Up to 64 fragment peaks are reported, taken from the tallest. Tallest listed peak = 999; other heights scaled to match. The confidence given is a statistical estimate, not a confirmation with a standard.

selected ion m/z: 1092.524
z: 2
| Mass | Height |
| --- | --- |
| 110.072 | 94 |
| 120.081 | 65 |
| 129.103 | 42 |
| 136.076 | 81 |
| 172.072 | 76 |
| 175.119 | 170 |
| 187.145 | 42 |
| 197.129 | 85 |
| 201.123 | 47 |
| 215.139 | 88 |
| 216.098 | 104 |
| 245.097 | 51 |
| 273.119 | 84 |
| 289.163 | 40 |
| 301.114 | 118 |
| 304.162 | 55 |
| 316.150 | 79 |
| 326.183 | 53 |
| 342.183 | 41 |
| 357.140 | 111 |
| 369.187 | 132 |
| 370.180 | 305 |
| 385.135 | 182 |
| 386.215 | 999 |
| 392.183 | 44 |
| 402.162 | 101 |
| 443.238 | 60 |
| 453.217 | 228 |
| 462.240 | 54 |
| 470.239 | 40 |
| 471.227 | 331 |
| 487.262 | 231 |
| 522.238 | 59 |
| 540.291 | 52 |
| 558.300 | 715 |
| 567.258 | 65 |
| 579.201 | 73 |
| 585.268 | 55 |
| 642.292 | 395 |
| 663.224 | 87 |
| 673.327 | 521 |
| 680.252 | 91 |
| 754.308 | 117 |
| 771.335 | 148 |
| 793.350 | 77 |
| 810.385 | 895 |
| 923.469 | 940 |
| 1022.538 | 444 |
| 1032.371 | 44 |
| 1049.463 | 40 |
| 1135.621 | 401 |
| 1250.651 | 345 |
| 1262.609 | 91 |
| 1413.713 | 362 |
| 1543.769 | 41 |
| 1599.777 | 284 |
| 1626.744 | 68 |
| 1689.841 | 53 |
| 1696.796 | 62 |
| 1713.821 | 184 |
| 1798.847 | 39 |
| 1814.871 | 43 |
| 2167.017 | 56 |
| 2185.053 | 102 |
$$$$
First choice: C(+39.99)LLTNGEYDLVLHDATPGGR
Estimated confidence: moderate
Precursor neutral mass: 2183.033 Da
Annotation:
110.07	immonium H
136.08	immonium Y
172.07	int. NG
175.12	y1+
187.15	int. LT-CO
197.13	int. LT-H2O
215.14	int. LT
216.10	int. TN
273.12	int. TNG
289.16	y3+
301.11	int. NGE
342.18	a3+
369.19	y4-NH3+
370.18	b3+
386.22	y4+
392.18	int. YDL
402.16	int. TNGE
453.22	b4-H2O+
470.24	y5-NH3+
471.23	b4+
487.26	y5+
540.29	y6-H2O+
558.30	y6+
567.26	b5-H2O+
585.27	b5+
642.29	b6+
673.33	y7+
754.31	b7-NH3+
771.34	b7+
810.39	y8+
923.47	y9+
1022.54	y10+
1135.62	y11+
1250.65	y12+
1413.71	y13+
1599.78	y15+
1626.74	b14+
1696.80	y16-NH3+
1713.82	y16+
1798.85	b16+
1814.87	y17+

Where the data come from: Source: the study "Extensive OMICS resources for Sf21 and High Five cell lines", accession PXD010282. Organisms in this study: Spodoptera frugiperda and Trichoplusia ni. Recorded for this sample: strain: Sf21; material: cells; extract: tryptic peptides, high pH reversed-phase prefractionated; method: MaxQuant Andromeda peak list, HCD FTMS. Digested with trypsin. Note that fragments of known charge are reported as if singly charged.